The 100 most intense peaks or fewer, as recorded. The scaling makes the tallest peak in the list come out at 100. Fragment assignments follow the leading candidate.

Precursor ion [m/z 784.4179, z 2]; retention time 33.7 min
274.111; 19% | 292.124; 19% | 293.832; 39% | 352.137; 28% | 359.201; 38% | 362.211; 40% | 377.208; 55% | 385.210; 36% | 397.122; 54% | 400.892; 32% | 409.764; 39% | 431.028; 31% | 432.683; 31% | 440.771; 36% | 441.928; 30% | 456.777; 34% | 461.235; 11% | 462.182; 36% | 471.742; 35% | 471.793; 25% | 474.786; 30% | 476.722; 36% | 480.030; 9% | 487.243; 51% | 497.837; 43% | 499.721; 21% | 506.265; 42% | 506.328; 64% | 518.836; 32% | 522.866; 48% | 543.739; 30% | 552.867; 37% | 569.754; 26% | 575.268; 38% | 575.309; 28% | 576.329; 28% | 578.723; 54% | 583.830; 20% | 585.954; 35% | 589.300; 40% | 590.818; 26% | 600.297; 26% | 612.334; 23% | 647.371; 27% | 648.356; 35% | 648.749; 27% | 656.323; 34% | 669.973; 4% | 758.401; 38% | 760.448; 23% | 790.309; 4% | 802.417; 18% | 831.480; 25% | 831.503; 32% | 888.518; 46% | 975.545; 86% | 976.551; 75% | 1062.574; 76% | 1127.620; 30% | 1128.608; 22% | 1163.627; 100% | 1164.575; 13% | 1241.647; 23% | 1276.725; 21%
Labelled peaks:
mz,ion
576.329,y6
647.371,y7 +A
760.448,y8 +L
831.503,y9 +A
888.518,y10 +G
975.545,y11 +S
1062.574,y12 +S
1163.627,y13 +T
1276.725,y14 +I
292.124,b3 +GSF
506.265,b5 +IT
976.551,y11 isotope
Matches:
1. GSFITSSGALATLSGAK 0.99
PTMs: none; Precursor error: -2.6 ppm; Explained intensity: 26%; Bonds covered: 9 of 16; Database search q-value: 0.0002; Measured neutral mass: 1566.821 Da; Order not fixed by the main ion series: G1-F3, T12-K17

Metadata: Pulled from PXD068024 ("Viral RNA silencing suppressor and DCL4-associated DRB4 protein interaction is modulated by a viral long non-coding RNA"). The sample comes from Nicotiana benthamiana. Sample conditions: material: leaf; treatment: TurboID-EYFP-p14 (bait); extract: streptavidin enrichment of biotinylated proteins; dose: 200 µM biotin; time: 40 h post-infiltration plus 6 h biotin; method: timsTOF Pro 2, DDA. Digestion was done with trypsin.